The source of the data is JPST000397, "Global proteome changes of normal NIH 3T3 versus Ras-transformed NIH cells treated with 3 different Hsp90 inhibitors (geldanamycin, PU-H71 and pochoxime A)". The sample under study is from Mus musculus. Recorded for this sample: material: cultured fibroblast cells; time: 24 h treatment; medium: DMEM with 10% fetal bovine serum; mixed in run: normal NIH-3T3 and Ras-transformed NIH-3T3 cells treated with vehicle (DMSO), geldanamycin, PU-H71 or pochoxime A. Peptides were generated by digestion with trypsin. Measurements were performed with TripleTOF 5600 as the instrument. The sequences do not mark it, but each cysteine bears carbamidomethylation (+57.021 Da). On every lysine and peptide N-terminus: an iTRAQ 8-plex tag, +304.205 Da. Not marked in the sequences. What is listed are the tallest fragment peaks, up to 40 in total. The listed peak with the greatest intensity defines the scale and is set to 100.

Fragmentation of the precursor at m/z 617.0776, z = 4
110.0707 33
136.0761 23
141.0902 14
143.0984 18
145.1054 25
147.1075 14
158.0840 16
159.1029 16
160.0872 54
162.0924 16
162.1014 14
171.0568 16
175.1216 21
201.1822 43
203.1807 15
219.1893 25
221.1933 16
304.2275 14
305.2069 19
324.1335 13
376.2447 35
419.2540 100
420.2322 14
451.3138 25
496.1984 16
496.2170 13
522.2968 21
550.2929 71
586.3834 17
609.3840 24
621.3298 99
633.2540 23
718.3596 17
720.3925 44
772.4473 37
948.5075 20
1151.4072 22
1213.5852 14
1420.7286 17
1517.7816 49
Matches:
- NMAVLDPPDADHLYSAK: 0.99
PTMs: only the fixed ones
Formula: C95[13C]14H173N27[15N]2O33S
Mass error: -2.8 ppm
Matched intensity: 53%
Bonds covered: 9 of 16
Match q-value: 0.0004
From protein: Cell division cycle and apoptosis regulator protein 1 (Ccar1, Q8CH18)
Position in protein: 429-445
Residues the ladder does not order: L5-D6, P8-L13, S15-A16
Peak assignments:
419.2540 b1
621.3298 b3
550.2929 b2
1517.7816 y11
720.3925 b4
772.4473 y4
110.0707 immonium H
451.3138 y1
609.3840 y3
136.0761 immonium Y
522.2968 a2
948.5075 b6
1420.7286 y10
496.1984 int PPDAD